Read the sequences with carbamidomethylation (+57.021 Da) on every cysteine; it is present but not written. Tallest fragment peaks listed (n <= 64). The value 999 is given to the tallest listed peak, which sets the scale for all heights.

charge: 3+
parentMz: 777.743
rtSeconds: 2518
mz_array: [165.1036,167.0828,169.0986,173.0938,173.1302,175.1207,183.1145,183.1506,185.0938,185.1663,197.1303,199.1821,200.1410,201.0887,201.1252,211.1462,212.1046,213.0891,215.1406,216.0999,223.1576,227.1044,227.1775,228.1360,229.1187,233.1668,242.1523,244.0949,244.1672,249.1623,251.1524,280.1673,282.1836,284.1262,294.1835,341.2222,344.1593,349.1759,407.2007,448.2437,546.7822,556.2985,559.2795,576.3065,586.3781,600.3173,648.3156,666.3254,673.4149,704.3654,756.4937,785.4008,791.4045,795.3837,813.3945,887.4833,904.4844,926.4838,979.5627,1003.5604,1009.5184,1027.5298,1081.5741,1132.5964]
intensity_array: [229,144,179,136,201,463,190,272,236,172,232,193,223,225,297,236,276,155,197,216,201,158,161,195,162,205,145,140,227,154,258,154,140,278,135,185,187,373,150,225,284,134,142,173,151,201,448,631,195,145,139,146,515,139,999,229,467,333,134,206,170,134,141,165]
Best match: HINDSVFLTTAEVISQQVSDK - 99%
PTMs: none
Chemical formula: C101H163N27O36
Intensity explained: 59%
Protein match: NADP-dependent malic enzyme (Me1, P13697)
Position in protein: 472-492
Order not shown by the fragments: H1-I2, N3-V6, T10-A11, S19-K21
Interpreted peaks: internal-TA at 173.0938, internal-IS-CO at 173.1302, internal-IS-H2O at 183.1145, internal-LT-H2O at 197.1303, internal-IN-CO at 200.1410, internal-AE at 201.0887, internal-IS at 201.1252, internal-LT at 215.1406, internal-SQ at 216.0999, a2 at 223.1576, internal-IN at 228.1360, internal-EV at 229.1187, b2 at 251.1524, internal-SQQ at 344.1593, y3 at 349.1759, b7²⁺ at 407.2007, y4 at 448.2437, y5-NH3 at 559.2795, y5 at 576.3065, b11²⁺ at 600.3173, b6-H2O at 648.3156, b6 at 666.3254, y6 at 704.3654, a7 at 785.4008, y7 at 791.4045, b7-H2O at 795.3837, b7 at 813.3945, y8 at 904.4844, b8 at 926.4838, y9 at 1003.5604, b9-H2O at 1009.5184, b9 at 1027.5298, y10 at 1132.5964

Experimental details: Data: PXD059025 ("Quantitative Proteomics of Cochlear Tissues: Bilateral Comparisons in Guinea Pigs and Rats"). The study's record names Rattus norvegicus and Cavia porcellus. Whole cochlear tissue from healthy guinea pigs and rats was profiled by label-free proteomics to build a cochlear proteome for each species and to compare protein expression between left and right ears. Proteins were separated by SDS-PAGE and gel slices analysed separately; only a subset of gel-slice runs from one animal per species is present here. Proteins were proteolysed with trypsin. Run on Q Exactive, fragmented with HCD.